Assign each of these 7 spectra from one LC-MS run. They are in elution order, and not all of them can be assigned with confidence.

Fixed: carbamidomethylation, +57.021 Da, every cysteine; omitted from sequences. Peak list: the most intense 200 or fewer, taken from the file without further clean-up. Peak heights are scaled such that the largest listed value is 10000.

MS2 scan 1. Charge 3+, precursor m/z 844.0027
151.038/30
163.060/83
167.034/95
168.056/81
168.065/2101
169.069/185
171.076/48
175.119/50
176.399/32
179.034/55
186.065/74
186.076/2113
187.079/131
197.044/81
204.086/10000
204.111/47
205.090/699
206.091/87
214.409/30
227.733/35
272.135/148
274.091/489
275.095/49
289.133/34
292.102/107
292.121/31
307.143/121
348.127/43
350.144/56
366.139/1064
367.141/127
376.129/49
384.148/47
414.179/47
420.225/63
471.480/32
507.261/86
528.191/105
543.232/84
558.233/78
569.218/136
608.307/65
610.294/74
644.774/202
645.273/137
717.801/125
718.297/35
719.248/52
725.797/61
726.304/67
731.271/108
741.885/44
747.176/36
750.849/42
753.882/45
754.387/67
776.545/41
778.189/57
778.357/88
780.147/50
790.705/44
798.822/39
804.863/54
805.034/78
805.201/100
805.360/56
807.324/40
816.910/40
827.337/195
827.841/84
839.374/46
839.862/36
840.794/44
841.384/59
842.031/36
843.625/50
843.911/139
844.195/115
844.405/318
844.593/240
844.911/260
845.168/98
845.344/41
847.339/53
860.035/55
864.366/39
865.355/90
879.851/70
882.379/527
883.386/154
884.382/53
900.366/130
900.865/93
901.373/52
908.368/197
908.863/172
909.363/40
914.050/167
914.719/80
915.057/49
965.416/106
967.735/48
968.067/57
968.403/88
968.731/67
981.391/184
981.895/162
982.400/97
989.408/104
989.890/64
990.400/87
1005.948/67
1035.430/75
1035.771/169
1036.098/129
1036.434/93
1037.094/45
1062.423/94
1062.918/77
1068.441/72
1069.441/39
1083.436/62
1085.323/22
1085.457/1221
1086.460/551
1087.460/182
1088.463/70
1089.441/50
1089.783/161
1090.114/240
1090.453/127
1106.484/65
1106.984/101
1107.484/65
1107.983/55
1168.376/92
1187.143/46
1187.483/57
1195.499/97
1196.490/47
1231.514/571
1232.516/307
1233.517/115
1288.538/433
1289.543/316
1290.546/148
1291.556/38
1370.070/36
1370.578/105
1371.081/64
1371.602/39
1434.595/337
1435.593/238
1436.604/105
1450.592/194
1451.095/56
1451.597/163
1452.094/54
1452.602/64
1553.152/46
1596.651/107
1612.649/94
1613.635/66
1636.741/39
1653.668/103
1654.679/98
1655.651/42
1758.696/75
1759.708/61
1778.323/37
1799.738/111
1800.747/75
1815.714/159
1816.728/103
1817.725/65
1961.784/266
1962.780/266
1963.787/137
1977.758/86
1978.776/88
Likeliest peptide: unassigned

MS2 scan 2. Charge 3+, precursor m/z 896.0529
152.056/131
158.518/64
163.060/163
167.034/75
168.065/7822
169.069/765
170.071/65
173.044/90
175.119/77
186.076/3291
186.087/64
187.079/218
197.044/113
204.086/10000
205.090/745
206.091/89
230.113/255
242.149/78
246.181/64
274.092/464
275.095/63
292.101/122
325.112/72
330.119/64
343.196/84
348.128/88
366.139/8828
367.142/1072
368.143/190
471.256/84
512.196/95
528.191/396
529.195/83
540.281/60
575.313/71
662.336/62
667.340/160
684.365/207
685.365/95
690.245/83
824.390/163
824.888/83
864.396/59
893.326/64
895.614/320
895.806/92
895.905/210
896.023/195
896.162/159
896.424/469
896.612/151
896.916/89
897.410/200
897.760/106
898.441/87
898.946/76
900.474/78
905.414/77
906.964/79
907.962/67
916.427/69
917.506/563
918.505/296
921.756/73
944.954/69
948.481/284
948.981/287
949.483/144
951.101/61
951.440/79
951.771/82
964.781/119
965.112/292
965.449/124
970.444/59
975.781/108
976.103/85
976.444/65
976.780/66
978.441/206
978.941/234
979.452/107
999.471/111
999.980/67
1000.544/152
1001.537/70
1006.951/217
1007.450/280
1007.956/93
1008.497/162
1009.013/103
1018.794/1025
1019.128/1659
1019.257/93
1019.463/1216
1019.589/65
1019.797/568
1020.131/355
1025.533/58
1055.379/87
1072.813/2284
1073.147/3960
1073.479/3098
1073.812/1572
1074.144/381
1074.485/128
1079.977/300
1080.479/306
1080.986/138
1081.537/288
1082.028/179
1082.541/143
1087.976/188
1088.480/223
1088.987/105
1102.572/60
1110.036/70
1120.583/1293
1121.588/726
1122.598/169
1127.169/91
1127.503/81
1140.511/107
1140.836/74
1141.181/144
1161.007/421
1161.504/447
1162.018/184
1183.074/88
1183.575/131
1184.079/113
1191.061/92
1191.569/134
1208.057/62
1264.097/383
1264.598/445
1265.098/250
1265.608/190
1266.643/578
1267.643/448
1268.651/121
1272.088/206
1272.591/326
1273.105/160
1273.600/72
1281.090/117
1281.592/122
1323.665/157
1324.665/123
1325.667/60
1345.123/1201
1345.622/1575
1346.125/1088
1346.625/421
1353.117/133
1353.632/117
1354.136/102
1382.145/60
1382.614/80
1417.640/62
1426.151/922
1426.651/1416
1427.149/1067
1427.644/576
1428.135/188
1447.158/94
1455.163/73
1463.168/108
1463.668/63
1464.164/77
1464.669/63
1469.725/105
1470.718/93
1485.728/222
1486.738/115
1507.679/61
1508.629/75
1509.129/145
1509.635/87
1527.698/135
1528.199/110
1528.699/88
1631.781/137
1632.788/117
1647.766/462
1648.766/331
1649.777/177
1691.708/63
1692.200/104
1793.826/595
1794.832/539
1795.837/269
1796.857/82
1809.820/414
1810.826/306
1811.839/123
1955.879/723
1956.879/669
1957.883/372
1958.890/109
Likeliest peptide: TQIQNVSK with an N-glycan of about 1769 Da, composition not settled
Confidence: 0.90
Runners-up: -
Marked peaks:
mz,ion
230.11,b2
684.37,b6
667.34,b6-NH3
168.07,HexNAc-2H2O
186.08,HexNAc-H2O
204.09,HexNAc
366.14,HexHexNAc
528.19,Hex2HexNAc
824.39,Y4²⁺
917.51,Y0
1120.58,Y1
1266.64,Y1+Fuc
1323.67,Y2
1469.73,Y2+Fuc
1485.73,Y3
1647.77,Y4
1809.82,Y5
242.15,QI internal
169.07,HexNAc-2H2O iso1
170.07,HexNAc-2H2O iso2
187.08,HexNAc-H2O iso1
205.09,HexNAc iso1
206.09,HexNAc iso2
367.14,HexHexNAc iso1
368.14,HexHexNAc iso2
529.20,Hex2HexNAc iso1
685.37,b6 iso1
824.89,Y4²⁺ iso1
918.51,Y0 iso1
1121.59,Y1 iso1
1122.60,Y1 iso2
1267.64,Y1+Fuc iso1
1268.65,Y1+Fuc iso2
1324.67,Y2 iso1
1325.67,Y2 iso2
1470.72,Y2+Fuc iso1
1486.74,Y3 iso1
1648.77,Y4 iso1
1649.78,Y4 iso2
1810.83,Y5 iso1
1811.84,Y5 iso2

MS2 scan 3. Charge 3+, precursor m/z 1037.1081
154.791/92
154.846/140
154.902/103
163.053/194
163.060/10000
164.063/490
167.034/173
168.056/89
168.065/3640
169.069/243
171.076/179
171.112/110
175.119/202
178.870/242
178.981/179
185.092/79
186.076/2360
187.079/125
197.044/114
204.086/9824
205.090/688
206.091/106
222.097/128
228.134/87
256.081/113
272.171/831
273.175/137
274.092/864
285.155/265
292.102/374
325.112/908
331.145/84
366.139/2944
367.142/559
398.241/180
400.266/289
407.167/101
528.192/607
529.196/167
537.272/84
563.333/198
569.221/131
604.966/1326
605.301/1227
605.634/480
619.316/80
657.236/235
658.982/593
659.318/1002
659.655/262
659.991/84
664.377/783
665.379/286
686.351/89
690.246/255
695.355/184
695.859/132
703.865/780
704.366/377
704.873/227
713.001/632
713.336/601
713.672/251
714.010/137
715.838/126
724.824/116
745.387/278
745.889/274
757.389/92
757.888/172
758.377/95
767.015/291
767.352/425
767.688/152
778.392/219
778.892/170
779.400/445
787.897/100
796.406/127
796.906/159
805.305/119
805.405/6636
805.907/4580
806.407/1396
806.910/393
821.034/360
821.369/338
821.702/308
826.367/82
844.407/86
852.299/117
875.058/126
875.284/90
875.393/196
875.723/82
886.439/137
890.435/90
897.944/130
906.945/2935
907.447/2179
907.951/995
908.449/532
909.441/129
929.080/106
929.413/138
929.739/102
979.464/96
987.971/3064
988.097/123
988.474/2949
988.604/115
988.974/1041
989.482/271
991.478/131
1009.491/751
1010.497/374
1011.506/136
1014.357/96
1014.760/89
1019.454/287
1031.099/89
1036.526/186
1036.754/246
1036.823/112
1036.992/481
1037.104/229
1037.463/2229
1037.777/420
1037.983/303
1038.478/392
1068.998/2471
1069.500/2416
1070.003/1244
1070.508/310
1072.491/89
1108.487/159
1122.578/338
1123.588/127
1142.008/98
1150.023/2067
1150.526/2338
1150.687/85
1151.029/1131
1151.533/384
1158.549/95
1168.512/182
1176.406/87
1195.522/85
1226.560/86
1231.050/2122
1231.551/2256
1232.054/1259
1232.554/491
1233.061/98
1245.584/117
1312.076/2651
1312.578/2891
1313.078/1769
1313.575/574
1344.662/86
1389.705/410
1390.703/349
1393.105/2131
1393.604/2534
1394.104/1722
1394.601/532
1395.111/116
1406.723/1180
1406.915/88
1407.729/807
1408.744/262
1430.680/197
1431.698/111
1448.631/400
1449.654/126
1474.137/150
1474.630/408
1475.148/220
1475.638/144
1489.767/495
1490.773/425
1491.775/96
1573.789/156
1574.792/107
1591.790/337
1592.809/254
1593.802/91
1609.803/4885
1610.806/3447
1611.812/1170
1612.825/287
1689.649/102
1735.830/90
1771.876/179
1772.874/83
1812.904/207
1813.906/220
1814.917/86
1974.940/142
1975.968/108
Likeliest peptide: GLNLTEDTYKPR, glycosylated (about 1703 Da of glycan, composition uncertain)
Confidence: 0.90
Runners-up: -
Marked peaks:
mz,ion
175.12,y1
272.17,y2
400.27,y3
563.33,y4
664.38,y5
779.40,y6
1009.49,y8
1122.58,y9
171.11,b2
285.16,b3
398.24,b4
991.48,y8-H2O
168.07,HexNAc-2H2O
186.08,HexNAc-H2O
204.09,HexNAc
366.14,HexHexNAc
528.19,Hex2HexNAc
604.97,Y2³⁺
658.98,Y3³⁺
703.87,Y0²⁺
713.00,Y4³⁺
767.02,Y5³⁺
805.41,Y1²⁺
906.95,Y2²⁺
987.97,Y3²⁺
1069.00,Y4²⁺
1150.02,Y5²⁺
1406.72,Y0
1609.80,Y1
1974.94,Y3
1037.10,precursor³⁺
228.13,LN internal
169.07,HexNAc-2H2O iso1
187.08,HexNAc-H2O iso1
205.09,HexNAc iso1
206.09,HexNAc iso2
273.18,y2 iso1
367.14,HexHexNAc iso1
529.20,Hex2HexNAc iso1
605.30,Y2³⁺ iso1
605.63,Y2³⁺ iso2
659.32,Y3³⁺ iso1
659.66,Y3³⁺ iso2
659.99,Y3³⁺ iso3
665.38,y5 iso1
704.37,Y0²⁺ iso1
704.87,Y0²⁺ iso2
713.34,Y4³⁺ iso1
713.67,Y4³⁺ iso2
714.01,Y4³⁺ iso3
767.35,Y5³⁺ iso1
767.69,Y5³⁺ iso2
805.91,Y1²⁺ iso1
806.41,Y1²⁺ iso2
806.91,Y1²⁺ iso3
907.45,Y2²⁺ iso1
907.95,Y2²⁺ iso2
908.45,Y2²⁺ iso3
988.47,Y3²⁺ iso1
988.97,Y3²⁺ iso2
989.48,Y3²⁺ iso3
1010.50,y8 iso1
1011.51,y8 iso2
1069.50,Y4²⁺ iso1
1070.00,Y4²⁺ iso2
1070.51,Y4²⁺ iso3
1123.59,y9 iso1
1150.53,Y5²⁺ iso1
1151.03,Y5²⁺ iso2
1151.53,Y5²⁺ iso3
1407.73,Y0 iso1
1408.74,Y0 iso2
1610.81,Y1 iso1
1611.81,Y1 iso2
1612.83,Y1 iso3

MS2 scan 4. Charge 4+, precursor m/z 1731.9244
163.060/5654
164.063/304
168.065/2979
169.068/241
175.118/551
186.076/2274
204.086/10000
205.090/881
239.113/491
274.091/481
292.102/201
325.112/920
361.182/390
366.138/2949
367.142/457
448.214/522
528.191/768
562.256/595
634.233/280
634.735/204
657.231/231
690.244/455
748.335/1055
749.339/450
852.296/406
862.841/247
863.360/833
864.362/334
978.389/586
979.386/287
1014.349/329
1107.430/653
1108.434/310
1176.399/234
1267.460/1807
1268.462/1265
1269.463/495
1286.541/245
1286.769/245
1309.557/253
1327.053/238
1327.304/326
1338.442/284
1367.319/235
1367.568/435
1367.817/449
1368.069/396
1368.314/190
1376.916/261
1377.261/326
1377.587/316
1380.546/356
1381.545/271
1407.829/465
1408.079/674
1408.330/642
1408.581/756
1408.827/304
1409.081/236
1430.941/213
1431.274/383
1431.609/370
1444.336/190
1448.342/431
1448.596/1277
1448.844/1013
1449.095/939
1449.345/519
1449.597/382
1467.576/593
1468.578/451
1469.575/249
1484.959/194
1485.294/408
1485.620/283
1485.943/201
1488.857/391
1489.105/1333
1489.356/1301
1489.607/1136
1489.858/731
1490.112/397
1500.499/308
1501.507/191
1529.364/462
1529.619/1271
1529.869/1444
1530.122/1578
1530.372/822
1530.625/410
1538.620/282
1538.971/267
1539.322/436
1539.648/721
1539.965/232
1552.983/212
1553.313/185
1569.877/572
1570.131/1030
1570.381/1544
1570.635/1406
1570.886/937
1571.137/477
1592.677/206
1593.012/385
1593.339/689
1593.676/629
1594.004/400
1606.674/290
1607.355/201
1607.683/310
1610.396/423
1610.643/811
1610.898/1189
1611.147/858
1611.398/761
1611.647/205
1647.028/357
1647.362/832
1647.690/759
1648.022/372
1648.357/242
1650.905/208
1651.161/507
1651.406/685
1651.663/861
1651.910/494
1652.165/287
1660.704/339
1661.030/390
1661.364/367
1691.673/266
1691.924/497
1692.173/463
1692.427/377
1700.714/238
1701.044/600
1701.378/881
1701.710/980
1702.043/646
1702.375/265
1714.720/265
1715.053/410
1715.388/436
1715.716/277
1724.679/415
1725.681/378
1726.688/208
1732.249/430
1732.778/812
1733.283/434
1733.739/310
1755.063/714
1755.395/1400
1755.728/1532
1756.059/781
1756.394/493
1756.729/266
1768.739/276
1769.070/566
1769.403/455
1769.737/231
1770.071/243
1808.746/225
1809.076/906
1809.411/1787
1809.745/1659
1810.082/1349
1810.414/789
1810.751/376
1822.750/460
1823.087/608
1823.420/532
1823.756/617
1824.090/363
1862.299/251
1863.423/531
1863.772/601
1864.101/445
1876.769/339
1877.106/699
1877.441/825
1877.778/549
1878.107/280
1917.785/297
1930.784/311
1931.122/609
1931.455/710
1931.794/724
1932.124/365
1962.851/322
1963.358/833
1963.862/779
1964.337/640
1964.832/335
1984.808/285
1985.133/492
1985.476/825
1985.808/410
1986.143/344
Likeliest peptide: unassigned

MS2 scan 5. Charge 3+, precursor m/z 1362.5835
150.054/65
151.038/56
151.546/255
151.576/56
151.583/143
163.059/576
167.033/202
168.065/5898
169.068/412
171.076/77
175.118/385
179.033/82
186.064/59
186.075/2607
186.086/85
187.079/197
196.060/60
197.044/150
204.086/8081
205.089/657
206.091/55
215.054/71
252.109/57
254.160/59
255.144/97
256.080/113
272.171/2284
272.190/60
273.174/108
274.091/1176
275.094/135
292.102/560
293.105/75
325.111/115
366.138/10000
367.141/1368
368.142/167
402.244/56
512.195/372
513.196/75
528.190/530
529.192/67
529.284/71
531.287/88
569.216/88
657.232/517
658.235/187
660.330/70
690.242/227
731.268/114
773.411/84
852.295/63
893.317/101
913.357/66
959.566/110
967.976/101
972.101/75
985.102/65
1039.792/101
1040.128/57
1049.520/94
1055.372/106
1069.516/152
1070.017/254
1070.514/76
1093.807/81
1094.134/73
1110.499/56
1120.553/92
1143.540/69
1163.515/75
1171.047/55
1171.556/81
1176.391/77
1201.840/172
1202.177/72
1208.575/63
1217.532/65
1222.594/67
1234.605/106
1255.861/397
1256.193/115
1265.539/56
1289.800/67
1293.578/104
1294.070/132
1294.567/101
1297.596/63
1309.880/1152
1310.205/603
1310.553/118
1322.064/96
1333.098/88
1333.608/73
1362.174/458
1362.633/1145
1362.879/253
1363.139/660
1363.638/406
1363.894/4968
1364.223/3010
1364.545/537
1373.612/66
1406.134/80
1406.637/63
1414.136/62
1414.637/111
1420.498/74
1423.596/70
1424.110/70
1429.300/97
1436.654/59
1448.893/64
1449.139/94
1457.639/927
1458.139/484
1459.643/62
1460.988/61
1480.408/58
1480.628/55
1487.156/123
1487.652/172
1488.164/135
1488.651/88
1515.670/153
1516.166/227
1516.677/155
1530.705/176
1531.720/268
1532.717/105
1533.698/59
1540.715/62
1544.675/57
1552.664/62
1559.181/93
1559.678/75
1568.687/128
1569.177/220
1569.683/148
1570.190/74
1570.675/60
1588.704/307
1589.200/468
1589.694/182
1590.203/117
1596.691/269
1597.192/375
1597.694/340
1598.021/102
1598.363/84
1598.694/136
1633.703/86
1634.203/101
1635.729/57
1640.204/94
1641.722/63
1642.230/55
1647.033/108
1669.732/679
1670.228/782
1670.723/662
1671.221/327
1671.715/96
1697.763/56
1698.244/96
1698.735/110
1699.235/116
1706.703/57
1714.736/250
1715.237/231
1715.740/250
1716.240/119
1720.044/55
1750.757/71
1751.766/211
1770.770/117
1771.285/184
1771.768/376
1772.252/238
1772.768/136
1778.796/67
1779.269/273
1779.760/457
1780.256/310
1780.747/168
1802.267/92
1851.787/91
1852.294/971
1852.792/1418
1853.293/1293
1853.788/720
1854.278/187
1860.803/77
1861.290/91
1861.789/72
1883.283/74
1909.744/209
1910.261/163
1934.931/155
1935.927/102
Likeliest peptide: no confident match

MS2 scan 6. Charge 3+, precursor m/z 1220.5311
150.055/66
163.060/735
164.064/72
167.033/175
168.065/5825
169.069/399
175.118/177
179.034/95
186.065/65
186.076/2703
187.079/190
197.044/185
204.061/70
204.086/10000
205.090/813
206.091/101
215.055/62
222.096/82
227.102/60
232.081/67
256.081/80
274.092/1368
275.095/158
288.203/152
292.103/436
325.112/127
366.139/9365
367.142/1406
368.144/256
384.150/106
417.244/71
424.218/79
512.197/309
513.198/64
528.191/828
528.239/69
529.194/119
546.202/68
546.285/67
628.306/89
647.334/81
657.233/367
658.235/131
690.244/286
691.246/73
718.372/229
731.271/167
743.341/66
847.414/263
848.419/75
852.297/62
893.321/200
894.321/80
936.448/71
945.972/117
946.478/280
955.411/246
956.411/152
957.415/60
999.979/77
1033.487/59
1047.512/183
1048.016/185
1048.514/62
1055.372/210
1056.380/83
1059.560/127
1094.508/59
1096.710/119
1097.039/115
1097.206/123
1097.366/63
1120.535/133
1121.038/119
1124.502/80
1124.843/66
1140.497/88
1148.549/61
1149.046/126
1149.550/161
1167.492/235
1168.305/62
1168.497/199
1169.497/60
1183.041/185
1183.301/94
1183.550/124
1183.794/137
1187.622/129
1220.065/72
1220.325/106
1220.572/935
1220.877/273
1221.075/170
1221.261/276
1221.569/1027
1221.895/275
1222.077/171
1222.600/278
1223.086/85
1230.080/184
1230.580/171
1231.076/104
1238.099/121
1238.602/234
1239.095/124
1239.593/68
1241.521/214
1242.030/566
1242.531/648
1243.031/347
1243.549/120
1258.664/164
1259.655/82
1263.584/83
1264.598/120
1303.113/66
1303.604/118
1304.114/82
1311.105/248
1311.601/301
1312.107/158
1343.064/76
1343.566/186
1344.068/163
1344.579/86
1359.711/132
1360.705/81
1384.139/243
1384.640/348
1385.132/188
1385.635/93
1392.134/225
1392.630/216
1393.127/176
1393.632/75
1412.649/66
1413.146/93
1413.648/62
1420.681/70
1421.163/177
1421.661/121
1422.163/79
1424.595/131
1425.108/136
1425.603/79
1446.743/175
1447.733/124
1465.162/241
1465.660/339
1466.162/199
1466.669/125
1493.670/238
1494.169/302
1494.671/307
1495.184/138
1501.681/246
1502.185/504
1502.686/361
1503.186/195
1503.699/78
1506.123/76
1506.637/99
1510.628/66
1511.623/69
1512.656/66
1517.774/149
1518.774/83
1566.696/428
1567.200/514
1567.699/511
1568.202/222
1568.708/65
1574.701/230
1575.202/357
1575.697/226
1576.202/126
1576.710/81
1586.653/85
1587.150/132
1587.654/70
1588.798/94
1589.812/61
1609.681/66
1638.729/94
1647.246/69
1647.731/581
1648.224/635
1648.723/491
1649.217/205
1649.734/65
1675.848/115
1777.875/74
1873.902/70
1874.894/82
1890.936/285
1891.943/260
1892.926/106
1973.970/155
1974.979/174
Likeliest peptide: NTSAASTAQLVEATEELR, glycosylated (about 1769 Da of glycan, composition uncertain)
Confidence: 0.90
Runners-up: -
Marked peaks:
mz,ion
175.12,y1
288.20,y2
718.37,y6
847.41,y7
946.48,y8
1059.56,y9
1187.62,y10
1258.66,y11
1359.71,y12
1446.74,y13
1517.77,y14
1675.85,y16
168.07,HexNAc-2H2O
186.08,HexNAc-H2O
204.09,HexNAc
366.14,HexHexNAc
512.20,HexHexNAcFuc
528.19,Hex2HexNAc
945.97,Y0²⁺
1047.51,Y1²⁺
1120.54,Y1+Fuc²⁺
1149.05,Y2²⁺
1230.08,Y3²⁺
1311.11,Y4²⁺
1392.13,Y5²⁺
1890.94,Y0
169.07,HexNAc-2H2O iso1
187.08,HexNAc-H2O iso1
205.09,HexNAc iso1
206.09,HexNAc iso2
367.14,HexHexNAc iso1
368.14,HexHexNAc iso2
513.20,HexHexNAcFuc iso1
529.19,Hex2HexNAc iso1
848.42,y7 iso1
1048.02,Y1²⁺ iso1
1048.51,Y1²⁺ iso2
1121.04,Y1+Fuc²⁺ iso1
1149.55,Y2²⁺ iso1
1230.58,Y3²⁺ iso1
1231.08,Y3²⁺ iso2
1311.60,Y4²⁺ iso1
1312.11,Y4²⁺ iso2
1360.71,y12 iso1
1392.63,Y5²⁺ iso1
1393.13,Y5²⁺ iso2
1393.63,Y5²⁺ iso3
1518.77,y14 iso1
1891.94,Y0 iso1

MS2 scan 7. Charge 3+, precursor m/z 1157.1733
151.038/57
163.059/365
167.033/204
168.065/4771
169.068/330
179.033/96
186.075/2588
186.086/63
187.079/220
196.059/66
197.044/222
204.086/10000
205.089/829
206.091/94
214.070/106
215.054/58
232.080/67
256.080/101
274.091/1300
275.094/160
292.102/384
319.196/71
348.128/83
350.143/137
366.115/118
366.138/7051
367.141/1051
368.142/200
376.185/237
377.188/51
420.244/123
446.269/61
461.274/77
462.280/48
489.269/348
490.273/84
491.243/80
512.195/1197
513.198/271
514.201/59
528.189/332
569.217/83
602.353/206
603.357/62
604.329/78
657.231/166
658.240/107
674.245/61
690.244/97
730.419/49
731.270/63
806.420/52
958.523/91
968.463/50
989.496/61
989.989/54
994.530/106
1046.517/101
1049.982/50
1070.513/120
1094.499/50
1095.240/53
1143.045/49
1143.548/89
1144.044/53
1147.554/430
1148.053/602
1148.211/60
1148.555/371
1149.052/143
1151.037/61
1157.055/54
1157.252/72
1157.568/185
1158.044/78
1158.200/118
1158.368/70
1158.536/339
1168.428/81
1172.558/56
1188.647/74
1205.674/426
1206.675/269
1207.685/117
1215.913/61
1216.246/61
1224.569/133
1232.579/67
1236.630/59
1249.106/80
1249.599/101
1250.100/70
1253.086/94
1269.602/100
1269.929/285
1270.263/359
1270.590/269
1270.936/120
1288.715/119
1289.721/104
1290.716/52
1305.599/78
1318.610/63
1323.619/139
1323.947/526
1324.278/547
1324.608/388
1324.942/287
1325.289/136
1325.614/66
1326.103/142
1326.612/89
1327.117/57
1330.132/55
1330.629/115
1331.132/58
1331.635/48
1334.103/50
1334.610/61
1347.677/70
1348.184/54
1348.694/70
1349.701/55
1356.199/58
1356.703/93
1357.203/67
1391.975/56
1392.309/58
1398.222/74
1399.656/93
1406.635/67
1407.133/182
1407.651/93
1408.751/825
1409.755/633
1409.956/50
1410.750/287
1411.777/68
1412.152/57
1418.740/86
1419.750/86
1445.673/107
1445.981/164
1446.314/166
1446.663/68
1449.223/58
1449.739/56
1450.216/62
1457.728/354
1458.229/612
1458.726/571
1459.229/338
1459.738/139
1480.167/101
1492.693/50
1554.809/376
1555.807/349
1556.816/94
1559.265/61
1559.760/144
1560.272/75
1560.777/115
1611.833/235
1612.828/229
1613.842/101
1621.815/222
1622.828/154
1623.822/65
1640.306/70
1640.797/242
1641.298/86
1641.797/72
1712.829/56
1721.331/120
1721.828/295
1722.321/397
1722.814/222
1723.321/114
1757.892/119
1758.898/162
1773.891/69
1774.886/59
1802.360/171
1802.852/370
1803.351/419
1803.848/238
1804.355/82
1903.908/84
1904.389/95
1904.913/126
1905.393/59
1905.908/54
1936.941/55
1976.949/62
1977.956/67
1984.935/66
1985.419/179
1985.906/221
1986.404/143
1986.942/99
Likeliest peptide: unidentified

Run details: Digestion protease: trypsin. Which fragmentation method? HCD.